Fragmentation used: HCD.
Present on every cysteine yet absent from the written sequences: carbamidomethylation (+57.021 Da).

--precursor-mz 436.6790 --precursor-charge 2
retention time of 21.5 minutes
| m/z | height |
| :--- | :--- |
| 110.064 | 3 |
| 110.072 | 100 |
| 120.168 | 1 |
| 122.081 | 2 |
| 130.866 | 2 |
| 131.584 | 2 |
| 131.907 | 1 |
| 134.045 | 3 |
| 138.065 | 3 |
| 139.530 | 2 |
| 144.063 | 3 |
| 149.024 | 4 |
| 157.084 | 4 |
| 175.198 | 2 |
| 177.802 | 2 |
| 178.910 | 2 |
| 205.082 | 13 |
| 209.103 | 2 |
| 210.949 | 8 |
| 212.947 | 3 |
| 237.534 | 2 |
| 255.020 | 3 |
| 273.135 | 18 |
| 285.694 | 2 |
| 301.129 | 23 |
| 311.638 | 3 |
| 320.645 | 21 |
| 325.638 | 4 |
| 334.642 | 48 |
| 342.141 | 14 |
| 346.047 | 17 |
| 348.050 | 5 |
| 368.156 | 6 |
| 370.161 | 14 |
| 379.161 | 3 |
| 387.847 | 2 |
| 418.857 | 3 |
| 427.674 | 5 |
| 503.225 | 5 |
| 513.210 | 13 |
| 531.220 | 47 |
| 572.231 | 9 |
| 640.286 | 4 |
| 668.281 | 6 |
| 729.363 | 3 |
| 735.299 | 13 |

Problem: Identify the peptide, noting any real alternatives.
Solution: HYTEHAD
Confidence: fairly confident, 95%

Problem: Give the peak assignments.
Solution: imm. H (110.072), y1 (134.045), y2 (205.082), int. HA (209.103), a2 (273.135), b2 (301.129), b5-H2O^2+ (325.638), b5^2+ (334.642), y3 (342.141), int. TEH (368.156), b6^2+ (370.161), p-H2O^2+ (427.674), a4 (503.225), b4-H2O (513.210), b4 (531.220), y5 (572.231), a5 (640.286), b5 (668.281), y6 (735.299)